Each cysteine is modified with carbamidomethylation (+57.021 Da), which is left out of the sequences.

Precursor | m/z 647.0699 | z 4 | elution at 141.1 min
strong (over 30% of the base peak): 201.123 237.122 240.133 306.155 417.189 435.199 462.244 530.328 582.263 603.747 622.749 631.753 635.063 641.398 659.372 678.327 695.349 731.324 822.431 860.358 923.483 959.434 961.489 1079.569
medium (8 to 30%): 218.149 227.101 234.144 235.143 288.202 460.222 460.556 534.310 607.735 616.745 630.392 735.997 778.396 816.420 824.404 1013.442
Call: KTEEAGDEVETFGLGVTYEQALAK
Reliability: 90%
Elemental formula: C113H177N27O42
Monoisotopic mass: 2584.2544 Da
Intensity explained: 38%
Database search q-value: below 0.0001
Residues the ladder does not order: K1-D7, E10-L14, G15-V16, Q20-L22, A23-K24
Interpreted peaks: 218.149 = y2, 530.328 = y5, 659.372 = y6, 822.431 = y7, 923.483 = y8, 462.244 = y8++, 1079.569 = y10, 731.324 = b7, 860.358 = b8, 959.434 = b9, 201.123 = y2-NH3

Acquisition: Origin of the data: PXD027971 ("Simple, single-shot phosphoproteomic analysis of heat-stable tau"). Species listed for the study: Macaca mulatta and Rattus norvegicus. Conditions of this sample: material: dorsolateral prefrontal cortex; time: 28.6 years of age; age group: aged; extract: heat-stable fraction, total lysate (unenriched). Protease used: trypsin. Which instrument? Q Exactive.